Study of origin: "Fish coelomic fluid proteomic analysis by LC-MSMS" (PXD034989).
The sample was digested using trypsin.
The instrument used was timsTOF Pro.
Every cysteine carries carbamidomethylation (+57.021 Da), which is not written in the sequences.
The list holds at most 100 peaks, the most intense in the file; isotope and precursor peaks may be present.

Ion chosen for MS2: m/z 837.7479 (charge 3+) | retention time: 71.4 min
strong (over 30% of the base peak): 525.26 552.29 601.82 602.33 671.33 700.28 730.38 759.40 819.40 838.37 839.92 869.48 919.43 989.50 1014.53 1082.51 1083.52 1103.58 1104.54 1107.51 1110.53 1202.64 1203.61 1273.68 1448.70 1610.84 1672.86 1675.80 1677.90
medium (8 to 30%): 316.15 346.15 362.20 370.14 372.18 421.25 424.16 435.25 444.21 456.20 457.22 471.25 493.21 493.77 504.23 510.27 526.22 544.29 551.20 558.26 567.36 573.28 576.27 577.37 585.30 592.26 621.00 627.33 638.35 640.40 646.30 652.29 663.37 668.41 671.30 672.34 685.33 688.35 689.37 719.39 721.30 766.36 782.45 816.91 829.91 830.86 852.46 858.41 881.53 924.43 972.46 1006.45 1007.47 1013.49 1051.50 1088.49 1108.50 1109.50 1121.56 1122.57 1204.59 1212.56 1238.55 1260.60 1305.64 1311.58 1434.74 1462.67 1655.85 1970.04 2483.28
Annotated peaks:
m/z 504.23: y4
m/z 688.35: y6
m/z 759.40: y7
m/z 919.43: y8
m/z 1006.45: y9
m/z 1107.51: y10
m/z 1238.55: y11
m/z 567.36: b5
m/z 668.41: b6
m/z 782.45: b7
m/z 869.48: b8
m/z 435.25: b8++
m/z 1103.58: b10
m/z 552.29: b10++
m/z 1202.64: b11
m/z 601.82: b11++
m/z 1273.68: b12
m/z 372.18: y3-H2O
m/z 558.26: y5-NH3
m/z 671.33: y6-NH3
m/z 646.30: y12-H2O++
m/z 1462.67: y14-NH3
m/z 852.46: b8-NH3
m/z 1014.53: b9-H2O
m/z 672.34: y6-NH3 13C
Possible peptides:
* RLPSLTNSYAVAMTSCALANENK (almost certain)
Modifications: only the fixed ones | Formula: C105H175N31O36S2 | Cleavages seen: 13 of 22 | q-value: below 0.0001 | Neutral mass: 2510.222 Da | Stretches of unproven order: R1-L5, Y9-A10, L18-A19, N20-K23